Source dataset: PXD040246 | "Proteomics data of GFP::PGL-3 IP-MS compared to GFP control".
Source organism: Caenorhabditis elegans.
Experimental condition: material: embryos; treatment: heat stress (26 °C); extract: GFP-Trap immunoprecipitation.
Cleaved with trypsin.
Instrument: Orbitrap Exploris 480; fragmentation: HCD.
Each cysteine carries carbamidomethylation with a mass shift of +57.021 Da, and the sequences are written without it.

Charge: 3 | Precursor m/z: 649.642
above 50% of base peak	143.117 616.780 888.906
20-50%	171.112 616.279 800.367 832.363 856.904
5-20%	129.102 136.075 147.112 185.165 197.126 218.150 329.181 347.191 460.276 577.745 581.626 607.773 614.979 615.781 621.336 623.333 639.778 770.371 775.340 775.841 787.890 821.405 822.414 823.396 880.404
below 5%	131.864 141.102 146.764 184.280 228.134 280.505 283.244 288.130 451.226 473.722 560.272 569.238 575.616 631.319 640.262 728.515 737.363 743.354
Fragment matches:
  147.112 y1
  218.150 y2
  347.191 y3
  460.276 y4
  623.333 y5
  770.371 y6
  775.340 y12++
  832.363 y13++
  888.906 y14++
  171.112 b2
  129.102 y1-H2O
  329.181 y3-H2O
  800.367 y13-CH4SO++
  856.904 y14-CH4SO++
  143.117 a2
  228.134 int(IN)
  136.075 imm(Y)
  775.841 y12++ isotope
Sequences that fit:
* AVINYRDDETM[Oxidation]YIEAK, probability 99%
Calculated monoisotopic mass: 1945.9091 Da | Intensity explained: 62% | Bond coverage: 9 of 15 | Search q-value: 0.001 | Taxon: Caenorhabditis elegans | Residues whose order the peaks leave open: A1-V2, Y5-T10